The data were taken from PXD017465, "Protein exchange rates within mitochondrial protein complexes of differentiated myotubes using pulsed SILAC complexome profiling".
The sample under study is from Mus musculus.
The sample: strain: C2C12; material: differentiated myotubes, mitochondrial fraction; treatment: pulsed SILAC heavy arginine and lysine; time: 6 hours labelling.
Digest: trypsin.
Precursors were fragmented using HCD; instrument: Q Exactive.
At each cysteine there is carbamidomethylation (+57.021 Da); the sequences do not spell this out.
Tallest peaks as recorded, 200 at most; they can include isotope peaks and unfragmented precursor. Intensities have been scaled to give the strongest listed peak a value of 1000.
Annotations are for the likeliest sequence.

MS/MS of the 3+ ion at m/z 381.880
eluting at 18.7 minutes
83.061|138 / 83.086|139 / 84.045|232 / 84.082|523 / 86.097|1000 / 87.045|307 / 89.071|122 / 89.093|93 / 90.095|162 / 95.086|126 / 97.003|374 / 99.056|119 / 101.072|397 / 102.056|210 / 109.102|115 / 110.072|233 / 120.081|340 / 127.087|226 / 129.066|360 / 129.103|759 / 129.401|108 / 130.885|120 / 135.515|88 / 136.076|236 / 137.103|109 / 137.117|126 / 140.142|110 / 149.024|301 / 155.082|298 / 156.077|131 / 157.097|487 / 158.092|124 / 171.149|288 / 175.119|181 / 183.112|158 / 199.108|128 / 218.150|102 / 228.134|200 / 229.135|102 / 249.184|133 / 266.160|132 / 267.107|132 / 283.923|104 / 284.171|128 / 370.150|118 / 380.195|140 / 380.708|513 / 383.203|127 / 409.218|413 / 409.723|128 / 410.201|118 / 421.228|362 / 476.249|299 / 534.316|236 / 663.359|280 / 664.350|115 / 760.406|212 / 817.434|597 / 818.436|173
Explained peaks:
86.10  imm(L/I)
817.43  y7+
409.22  y7++
101.07  a2+
421.23  y3+
129.07  b2+
663.36  y5+
534.32  y4+
110.07  imm(H)
84.05  imm(E-H2O)
760.41  y6+
102.06  imm(E)
228.13  b3+
818.44  y7+ M+1
380.20  internal-ELH
266.16  y2-H2O+
284.17  y2+
409.72  y7++ M+1
137.12  y1-H2O+
Suggested sequence: AGVVGPELHEK[+8.0142] [confident]
Molecular formula: C44[13C]6H82N12[15N]2O16 | Calculated mass: 1142.6175 Da | Bond coverage: 8 of 10 | Protein match: Plectin (Plec, Q9QXS1) | Position in protein: 3559-3569 | Neutral mass: 1142.618 Da | Order not fixed by the main ion series: A1-G2, E10-K11